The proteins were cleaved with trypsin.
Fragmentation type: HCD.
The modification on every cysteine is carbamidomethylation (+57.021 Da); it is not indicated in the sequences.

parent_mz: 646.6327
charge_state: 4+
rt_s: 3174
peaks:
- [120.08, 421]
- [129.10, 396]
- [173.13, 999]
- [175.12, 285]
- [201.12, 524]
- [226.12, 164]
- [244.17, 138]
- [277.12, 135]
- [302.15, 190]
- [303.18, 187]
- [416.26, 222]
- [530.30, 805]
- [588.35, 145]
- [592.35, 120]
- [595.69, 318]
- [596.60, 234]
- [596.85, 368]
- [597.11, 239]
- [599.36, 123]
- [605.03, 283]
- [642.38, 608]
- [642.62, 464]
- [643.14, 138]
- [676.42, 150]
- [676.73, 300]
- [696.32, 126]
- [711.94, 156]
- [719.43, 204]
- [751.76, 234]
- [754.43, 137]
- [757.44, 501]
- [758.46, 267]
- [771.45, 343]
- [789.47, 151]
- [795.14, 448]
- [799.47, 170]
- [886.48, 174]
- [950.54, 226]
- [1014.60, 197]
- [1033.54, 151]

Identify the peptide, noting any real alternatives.
SLINKKDLQRLLKFDQLNIQR (secure)

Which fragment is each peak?
120.08 (imm. F) | 173.13 (a2) | 175.12 (y1) | 201.12 (b2) | 303.18 (y2) | 416.26 (y3) | 530.30 (y4) | 595.69 (y14+++) | 596.60 (y19++++) | 596.85 (y19++++ iso1) | 597.11 (y19++++ iso2) | 605.03 (b15+++) | 642.38 (parent-NH3++++) | 642.62 (parent-NH3++++ iso1) | 676.73 (y16+++) | 711.94 (b12++) | 719.43 (y17+++) | 754.43 (y6-NH3) | 757.44 (y18+++) | 771.45 (y6) | 795.14 (y19+++) | 799.47 (b7) | 886.48 (y7) | 950.54 (y15++) | 1014.60 (y16++) | 1033.54 (y8)